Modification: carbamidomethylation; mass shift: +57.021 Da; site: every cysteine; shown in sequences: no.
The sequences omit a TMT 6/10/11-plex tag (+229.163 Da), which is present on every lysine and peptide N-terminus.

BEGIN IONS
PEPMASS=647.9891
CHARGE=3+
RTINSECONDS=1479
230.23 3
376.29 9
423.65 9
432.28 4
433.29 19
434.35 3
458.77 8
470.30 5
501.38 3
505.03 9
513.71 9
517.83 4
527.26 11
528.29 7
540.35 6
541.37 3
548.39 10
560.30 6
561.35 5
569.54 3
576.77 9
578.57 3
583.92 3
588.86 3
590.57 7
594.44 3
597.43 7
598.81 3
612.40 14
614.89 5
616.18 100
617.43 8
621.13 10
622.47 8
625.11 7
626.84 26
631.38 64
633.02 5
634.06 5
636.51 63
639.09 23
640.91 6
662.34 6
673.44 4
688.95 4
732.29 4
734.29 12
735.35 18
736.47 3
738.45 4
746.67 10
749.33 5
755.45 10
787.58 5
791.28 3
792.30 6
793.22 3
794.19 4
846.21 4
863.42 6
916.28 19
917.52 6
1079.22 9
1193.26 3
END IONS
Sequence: LDNTNEYNSNDGK (99%)
Modified residues: only the fixed ones
Molecular formula: C75[13C]8H130N20[15N]2O31
Backbone bonds with an ion: 9 of 12
From protein: LINE-1 type transposase domain-containing protein 1 (L1TD1, Q5T7N2)
Residues: 146-158
Taxon: Homo sapiens
Precursor neutral mass: 1940.945 Da
Ions assigned: 376.29 = y1+, 432.28 = y6++, 433.29 = y2+, 434.35 = y2+ iso1, 458.77 = b6++, 505.03 = y7-H2O++, 513.71 = y7++, 540.35 = b7++, 548.39 = y3+, 578.57 = y8++, 597.43 = b8++, 640.91 = b9++, 662.34 = y4+, 673.44 = b4+, 734.29 = y11-NH3++ or y11-H2O++, 746.67 = b11-H2O++, 749.33 = y5+, 755.45 = b11++, 787.58 = b5+, 863.42 = y6+, 916.28 = b6+

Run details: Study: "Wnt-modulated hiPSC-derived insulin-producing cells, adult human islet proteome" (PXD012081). The sample was obtained from Homo sapiens. The sample: run type: fraction series; material: hiPSC-derived pancreatic endocrine cells and adult pancreatic islets (mixed in TMT pool); extract: basic pH reversed-phase peptide fraction. Digested with trypsin. Spectra were acquired by CID fragmentation; the instrument was Orbitrap Fusion. Expect fragment mass errors of up to 0.5 m/z.